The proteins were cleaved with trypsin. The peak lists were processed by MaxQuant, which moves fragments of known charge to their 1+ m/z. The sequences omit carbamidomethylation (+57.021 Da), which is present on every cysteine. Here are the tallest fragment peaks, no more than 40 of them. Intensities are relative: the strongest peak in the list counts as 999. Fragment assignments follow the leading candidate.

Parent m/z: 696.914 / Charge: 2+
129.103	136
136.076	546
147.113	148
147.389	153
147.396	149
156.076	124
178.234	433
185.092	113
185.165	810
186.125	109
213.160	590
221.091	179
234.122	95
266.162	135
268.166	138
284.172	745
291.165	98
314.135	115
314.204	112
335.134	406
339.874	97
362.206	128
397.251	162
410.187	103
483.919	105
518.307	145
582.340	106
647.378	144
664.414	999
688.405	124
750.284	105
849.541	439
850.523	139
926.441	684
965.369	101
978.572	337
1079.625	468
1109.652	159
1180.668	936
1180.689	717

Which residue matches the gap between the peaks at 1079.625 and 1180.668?
Gap of 101.043 observed, consistent with residue mass 101.048 for threonine (T).

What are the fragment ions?
y(1)	147.113
y(2)	284.172
y(3)	397.251
y(6)	664.414
y(8)	849.541
y(9)	978.572
y(10)	1079.625
y(11)	1180.668
y(12)^2	647.378
b(2)	213.160
b(3)	314.204
b(11)	1109.652
y(1)-H2O	129.103
y(2)-H2O	266.162
a(2)	185.165
precursor-NH3^2	688.405
internal GK	186.125
internal PAV	268.166
internal PAVIH	518.307

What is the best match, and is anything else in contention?
- VLTTEGKPAVIHK [high, 99%]

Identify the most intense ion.
The m/z 664.414 peak is y(6), meaning the last 6 residues (PAVIHK), charge 1+.

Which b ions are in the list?
b2, b3 and b11.

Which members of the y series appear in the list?
y1, y2, y3, y6, y8, y9, y10, y11 and y12.